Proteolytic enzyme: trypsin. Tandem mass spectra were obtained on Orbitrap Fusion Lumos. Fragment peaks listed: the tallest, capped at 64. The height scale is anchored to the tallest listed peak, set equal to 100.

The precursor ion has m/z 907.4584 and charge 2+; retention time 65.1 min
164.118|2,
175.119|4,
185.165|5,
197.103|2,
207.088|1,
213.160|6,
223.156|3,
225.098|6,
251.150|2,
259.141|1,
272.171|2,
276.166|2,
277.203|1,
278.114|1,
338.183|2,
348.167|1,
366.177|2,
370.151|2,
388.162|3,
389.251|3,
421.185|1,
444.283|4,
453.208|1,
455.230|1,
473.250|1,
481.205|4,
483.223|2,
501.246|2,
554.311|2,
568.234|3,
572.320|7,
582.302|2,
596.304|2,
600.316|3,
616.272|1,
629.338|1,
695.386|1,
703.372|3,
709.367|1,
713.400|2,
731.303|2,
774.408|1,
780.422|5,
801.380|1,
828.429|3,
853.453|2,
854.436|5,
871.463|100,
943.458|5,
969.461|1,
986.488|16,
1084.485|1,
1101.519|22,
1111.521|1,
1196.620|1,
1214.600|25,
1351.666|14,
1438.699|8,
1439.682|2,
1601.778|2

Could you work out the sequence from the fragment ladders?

The precursor's neutral mass is 1812.902 Da, given m/z 907.4584 and charge 2+.

y-ion ladder, read starting at the C-terminus, from H2O plus a proton (19.018):
y1 175.119: +156.101 = R
y2 276.166: +101.047 = T
y3 389.251: +113.085 = L/I
y? 703.372: +314.121 = a gap (could be Q + W, in either order)
y? 774.408: +71.036 = A
y? 871.463: +97.055 = P
y? 986.488: +115.025 = D
y? 1101.519: +115.031 = D
y? 1214.600: +113.081 = L/I
y? 1351.666: +137.066 = H
y? 1438.699: +87.033 = S
y? 1601.778: +163.079 = Y
The whole peptide (MH+) lies 212.13 above the last y ion, matching a gap, not read here

b ladder from the N-terminus, baseline proton = 1.007:
b2 213.160: +212.153 = a gap (could be L/I + V, in either order)
b? 600.316: +387.156 = a gap, not read here
b? 713.400: +113.084 = L/I
b? 828.429: +115.029 = D
b? 943.458: +115.029 = D

What the steps support is <gap 212.153>YSHLDDPA<gap 314.121>LTR; they leave the rest open. I and L are not distinguished.

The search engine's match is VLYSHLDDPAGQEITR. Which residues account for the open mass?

Gap 212.153 -> VL (212.152)
Gap 314.121 -> GQE (314.123)
Its calculated mass is 1812.901 Da, and the precursor gives 1812.902.

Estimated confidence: firm
Fragment matches:
175.119 → y(1)
185.165 → a(2)
197.103 → int. SH-CO
207.088 → int. SH-H2O
213.160 → b(2)
223.156 → int. HL-CO
225.098 → int. SH
251.150 → int. HL
259.141 → y(2)-NH3
276.166 → y(2)
338.183 → int. SHL
366.177 → int. HLD
370.151 → int. YSH-H2O
388.162 → int. YSH
389.251 → y(3)
453.208 → int. SHLD
481.205 → int. HLDD
483.223 → int. PAGQE
501.246 → int. LYSH
572.320 → a(5)
582.302 → b(5)-H2O
596.304 → int. PAGQEI
600.316 → b(5)
695.386 → b(6)-H2O
703.372 → y(6)
713.400 → b(6)
774.408 → y(7)
801.380 → y(14)^2+
828.429 → b(7)
853.453 → y(8)-H2O
854.436 → y(8)-NH3
871.463 → y(8)
943.458 → b(8)
969.461 → y(9)-NH3
986.488 → y(9)
1084.485 → y(10)-NH3
1101.519 → y(10)
1214.600 → y(11)
1351.666 → y(12)
1438.699 → y(13)
1601.778 → y(14)